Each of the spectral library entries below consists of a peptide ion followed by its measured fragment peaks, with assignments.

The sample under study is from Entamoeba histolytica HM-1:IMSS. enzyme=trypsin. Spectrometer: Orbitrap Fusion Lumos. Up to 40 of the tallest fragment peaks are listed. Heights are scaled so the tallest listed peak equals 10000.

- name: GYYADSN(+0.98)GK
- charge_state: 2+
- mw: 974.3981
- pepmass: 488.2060
Peak	m/z (Th)	height	annotation
1	105.066	1296
2	110.071	821
3	129.102	4619	y1-H2O
4	130.086	873	y1-NH3
5	136.076	10000	imm. Y
6	136.082	622
7	147.113	1148	y1
8	175.119	2559
9	193.097	5532	a2
10	195.088	847	y4-NH3++
11	204.134	1768	y2
12	216.098	822
13	221.092	872	b2
14	244.166	2505
15	244.213	1544
16	260.197	677
17	290.146	522
18	300.203	1277
19	319.162	950	y3
20	351.200	573
21	400.985	2783
22	406.194	1552	y4
23	418.995	5449
24	439.573	552
25	470.249	550
26	479.738	677
27	503.207	619	y5-H2O
28	509.267	659
29	517.771	797
30	521.220	1279	y5
31	528.770	795
32	537.775	631
33	592.258	2174	y6
34	592.803	561
35	602.305	741
36	631.771	715
37	692.325	538
38	704.339	848
39	732.327	1127
40	755.319	2017	y7
Estimated confidence: secure

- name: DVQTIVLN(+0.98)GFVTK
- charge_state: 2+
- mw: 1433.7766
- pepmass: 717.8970
Peak	m/z (Th)	height	annotation
1	185.092	643
2	185.165	612
3	187.108	8525	a2
4	212.103	4270	internal QT-H2O
5	213.087	933
6	215.103	3152	b2
7	215.139	598	internal TI
8	228.134	616	internal VQ
9	230.114	1868	internal QT
10	230.150	806	y2-H2O
11	232.129	561
12	244.214	1300
13	248.161	3262	y2
14	308.160	645
15	313.154	578
16	314.208	555	internal TIV
17	320.124	1110	internal N(+0.98)GF
18	325.187	855
19	343.161	2783	b3
20	347.229	1592	y3
21	419.192	1315	internal N(+0.98)GFV
22	425.238	748
23	426.199	7271	b4-H2O
24	444.209	3630	b4
25	494.300	1094	y4
26	504.282	896
27	532.279	647
28	539.282	2788	b5-H2O
29	551.319	3545	y5
30	557.292	709	b5
31	592.837	837
32	601.841	1348	y11-H2O++
33	631.345	572
34	666.345	8989	y6
35	761.419	557	y7-H2O
36	779.429	7832	y7
37	860.489	622	y8-H2O
38	878.497	10000	y8
39	991.582	3792	y9
40	1092.629	3733	y10
Estimated confidence: secure

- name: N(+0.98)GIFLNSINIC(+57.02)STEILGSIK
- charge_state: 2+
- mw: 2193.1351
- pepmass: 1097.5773
Peak	m/z (Th)	height	annotation
1	200.139	3789	internal LN-CO
2	228.134	4829	internal LN
3	233.165	1895	internal IF-CO
4	244.213	2534
5	258.145	2197	a3
6	261.160	2041	internal IF
7	286.140	5708	b3
8	327.203	3213
9	404.251	4336	y4
10	405.214	3757	a4
11	410.240	1481
12	428.251	1515	internal LNSI
13	433.208	5103	b4
14	481.277	2942
15	517.335	3950	y5
16	518.297	2076	a5
17	546.290	1694	b5
18	612.371	1787
19	615.312	1570
20	630.417	2095	y6
21	759.463	1520	y7
22	822.383	1595
23	947.540	2607	y9
24	1052.464	1819
25	1107.571	8677	y10
26	1199.543	4614
27	1220.659	3535	y11
28	1312.627	5698
29	1334.698	10000	y12
30	1411.688	3042
31	1447.780	3071	y13
32	1512.744	5029
33	1534.810	3757	y14
34	1583.780	6240
35	1631.835	1378	y15-NH3
36	1648.855	5107	y15
37	1696.862	2791
38	1761.938	1681	y16
39	1767.895	1682
40	1868.944	3154
Estimated confidence: probable

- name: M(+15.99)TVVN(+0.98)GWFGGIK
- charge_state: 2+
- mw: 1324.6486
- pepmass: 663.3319
Peak	m/z (Th)	height	annotation
1	147.113	3730	y1
2	157.097	1604
3	159.092	3496	imm. W
4	173.128	2661	internal TV-CO
5	175.086	1532
6	175.119	2930
7	183.113	1481	internal TV-H2O
8	183.149	2798
9	185.165	7051
10	200.140	1400
11	201.123	3318	internal TV
12	212.103	1392
13	213.160	3679
14	221.095	1644	a2
15	226.119	1783
16	231.080	1683	b2-H2O
17	244.213	9277
18	249.091	7959	b2
19	260.197	1390	y2
20	267.149	2064
21	300.204	3762
22	304.132	1642
23	330.148	1852	b3-H2O
24	348.159	4031	b3
25	374.240	2681	y4
26	405.209	1528
27	476.078	4595
28	496.288	1819
29	504.278	1669	y5-NH3
30	521.308	2637	y5
31	748.347	1464
32	764.409	2593	y7
33	819.384	3533
34	854.508	1940
35	879.435	10000	y8
36	881.433	1440
37	966.445	1978
38	978.504	8032	y9
39	1077.572	2484	y10
40	1113.519	3535
Estimated confidence: secure

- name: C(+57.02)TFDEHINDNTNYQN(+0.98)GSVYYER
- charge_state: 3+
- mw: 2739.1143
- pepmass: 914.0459
Peak	m/z (Th)	height	annotation
1	189.069	610
2	216.098	643	internal NT
3	234.091	1499	a2
4	244.075	510	b2-H2O
5	244.213	1027
6	262.085	1578	b2
7	292.129	566	internal YQ
8	304.161	660	y2
9	467.225	1282	y3
10	549.746	1140	y9-H2O++
11	630.289	2646	y4
12	665.262	650	b11-H2O++
13	665.759	685	b11-NH3++
14	674.267	726	b11++
15	713.771	496
16	716.114	473
17	723.273	477
18	729.357	897	y5
19	762.287	540	a6
20	790.280	1519	b6
21	812.824	504	b13++
22	816.386	876	y6
23	873.409	4009	y7
24	885.505	1173
25	903.362	1158	b7
26	942.431	775
27	970.429	466	y8-H2O
28	971.414	690	y8-NH3
29	988.436	10000	y8
30	1017.409	634	b8
31	1098.482	551	y9-H2O
32	1099.470	2074	y9-NH3
33	1116.496	4448	y9
34	1132.436	916	b9
35	1246.482	804	b10
36	1279.559	1591	y10
37	1329.513	512	b11-H2O
38	1393.604	700	y11
39	1444.557	509
40	1461.574	934	b12
Estimated confidence: secure

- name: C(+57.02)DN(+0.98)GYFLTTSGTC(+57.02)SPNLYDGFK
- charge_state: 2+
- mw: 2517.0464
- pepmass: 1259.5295
Peak	m/z (Th)	height	annotation
1	276.065	2581	b2
2	311.139	1031	internal YF
3	336.119	2725	internal N(+0.98)GY
4	351.203	4287	y3
5	430.102	1064	b4-H2O
6	448.113	2703	b4
7	455.193	1020
8	466.230	3945	y4
9	483.187	1809	internal N(+0.98)GYF
10	550.162	1049
11	565.172	1650
12	583.182	3960	a5
13	593.166	1387	b5-H2O
14	594.151	1174	b5-NH3
15	596.273	949
16	598.216	1075
17	603.277	1820	internal PNLYD
18	611.177	2686	b5
19	629.293	4985	y5
20	679.238	1081
21	712.237	1110
22	713.223	1155
23	730.248	2124	a6
24	740.236	1109	b6-H2O
25	742.377	2341	y6
26	758.244	2510	b6
27	843.336	1289	a7
28	871.326	1860	b7
29	953.472	10000	y8
30	1040.504	3774	y9
31	1200.536	3113	y10
32	1301.589	1769	y11
33	1358.602	5713	y12
34	1445.634	6631	y13
35	1529.691	963
36	1546.683	6597	y14
37	1629.723	1226	y15-H2O
38	1647.730	9570	y15
39	1760.814	3694	y16
40	1907.884	3323	y17
Estimated confidence: secure